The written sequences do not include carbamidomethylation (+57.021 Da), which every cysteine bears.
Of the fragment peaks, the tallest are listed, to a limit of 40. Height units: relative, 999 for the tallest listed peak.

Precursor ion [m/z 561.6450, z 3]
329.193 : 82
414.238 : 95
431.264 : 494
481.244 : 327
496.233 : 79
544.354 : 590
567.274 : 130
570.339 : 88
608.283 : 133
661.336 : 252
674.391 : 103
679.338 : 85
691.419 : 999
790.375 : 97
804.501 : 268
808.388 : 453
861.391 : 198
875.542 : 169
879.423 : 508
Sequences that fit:
* NPTPAPTEALFLLNGK [highly likely]
Modified residues: none
Elemental formula: C77H123N19O23
Monoisotopic mass: 1681.9039 Da
Backbone bonds with an ion: 7 of 15
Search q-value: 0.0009
Observed mass: 1681.913 Da
Residues the ladder does not order: N1-A5, P6-T7, L13-K16
Fragment assignments: 691.42 -> y6 | 544.35 -> y5 | 879.42 -> b9 | 431.26 -> y4 | 808.39 -> b8 | 481.24 -> b5 | 804.50 -> y7 | 661.34 -> b7-H2O | 875.54 -> y8 | 674.39 -> y6-NH3 | 790.38 -> b8-H2O | 414.24 -> y4-NH3 | 679.34 -> b7

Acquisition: Source species: Arabidopsis thaliana. Conditions of this sample: strain: Col-0; time: 2.5 weeks growth; medium: soil, 16 hour photoperiod. The protein sample was treated with trypsin for digestion. Run on Q Exactive.